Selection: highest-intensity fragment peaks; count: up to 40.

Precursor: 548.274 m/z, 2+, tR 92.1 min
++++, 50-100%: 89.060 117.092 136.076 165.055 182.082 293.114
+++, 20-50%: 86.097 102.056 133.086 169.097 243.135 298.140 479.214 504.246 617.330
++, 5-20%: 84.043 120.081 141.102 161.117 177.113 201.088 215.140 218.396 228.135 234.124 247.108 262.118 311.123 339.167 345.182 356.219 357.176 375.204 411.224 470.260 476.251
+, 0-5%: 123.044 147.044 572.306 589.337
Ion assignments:
- 182.082: y1
- 311.123: y2
- 479.214: y4
- 243.135: b2
- 356.219: b3
- 470.260: b4
- 617.330: b5
- 293.114: y2-H2O
- 215.140: a2
- 589.337: a5
- 141.102: internal PA-CO
- 169.097: internal PA
- 201.088: internal AE
- 228.135: internal IN
- 234.124: internal NF-CO
- 262.118: internal NF
- 298.140: internal PAE
- 339.167: internal EIN-H2O
- 357.176: internal EIN
- 375.204: internal INF
- 504.246: internal EINF
- 86.097: imm L/I
- 102.056: imm E
- 120.081: imm F
- 136.076: imm Y
Match: IEINFPAEY
ID confidence: 99%
Alternatives: none found
Theoretical neutral mass: 1094.5284 Da
Bonds covered: 6 of 8
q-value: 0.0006
Observed mass: 1094.533 Da

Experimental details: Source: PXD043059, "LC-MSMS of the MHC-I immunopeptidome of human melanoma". Derived from Homo sapiens. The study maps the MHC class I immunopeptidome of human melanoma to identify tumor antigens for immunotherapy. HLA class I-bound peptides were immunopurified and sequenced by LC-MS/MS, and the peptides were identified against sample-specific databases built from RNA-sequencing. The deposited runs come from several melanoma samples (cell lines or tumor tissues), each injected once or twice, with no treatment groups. Sample details: extract: MHC class I immunoprecipitated peptides. Digestion enzyme: none used. The measurements were made on orbitrap.